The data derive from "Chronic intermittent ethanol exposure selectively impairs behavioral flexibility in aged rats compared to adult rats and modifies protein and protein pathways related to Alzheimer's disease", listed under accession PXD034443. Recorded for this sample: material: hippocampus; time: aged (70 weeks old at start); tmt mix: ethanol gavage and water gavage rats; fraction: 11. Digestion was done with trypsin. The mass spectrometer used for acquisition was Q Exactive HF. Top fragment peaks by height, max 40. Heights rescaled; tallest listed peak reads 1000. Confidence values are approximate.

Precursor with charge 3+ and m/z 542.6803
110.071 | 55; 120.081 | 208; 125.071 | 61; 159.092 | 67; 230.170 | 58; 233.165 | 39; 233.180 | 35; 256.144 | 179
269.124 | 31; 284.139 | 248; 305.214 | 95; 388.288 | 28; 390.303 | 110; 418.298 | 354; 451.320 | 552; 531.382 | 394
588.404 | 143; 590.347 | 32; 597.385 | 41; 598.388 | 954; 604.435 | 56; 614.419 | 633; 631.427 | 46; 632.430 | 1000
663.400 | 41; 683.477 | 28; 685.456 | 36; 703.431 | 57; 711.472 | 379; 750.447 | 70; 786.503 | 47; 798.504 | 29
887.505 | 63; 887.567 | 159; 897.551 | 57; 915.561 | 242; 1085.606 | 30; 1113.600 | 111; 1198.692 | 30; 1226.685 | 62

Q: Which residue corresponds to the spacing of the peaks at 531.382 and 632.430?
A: Observed difference: 101.048. Matching residue: threonine (T). Residue mass: 101.048.

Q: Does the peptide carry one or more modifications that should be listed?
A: Yes. Modification entry: a TMTpro tag on the N-terminus and a TMTpro tag on K8.

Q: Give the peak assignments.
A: 451.32: y1+; 598.39: y2+; 711.47: y3+; 897.55: y4+; 418.30: b1+; 531.38: b2+; 632.43: b3+; 915.56: b5+; 614.42: b3-H2O+; 390.30: a1+; 604.44: a3+; 887.57: a5+; 256.14: int. PW-CO; 284.14: int. PW; 120.08: F immonium; 159.09: W immonium; 305.21: tag ion

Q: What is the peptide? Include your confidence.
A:
* [TMTpro]-ILTPWLFK[TMTpro] [almost certain, 99%]

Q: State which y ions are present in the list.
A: y1, y2, y3 and y4.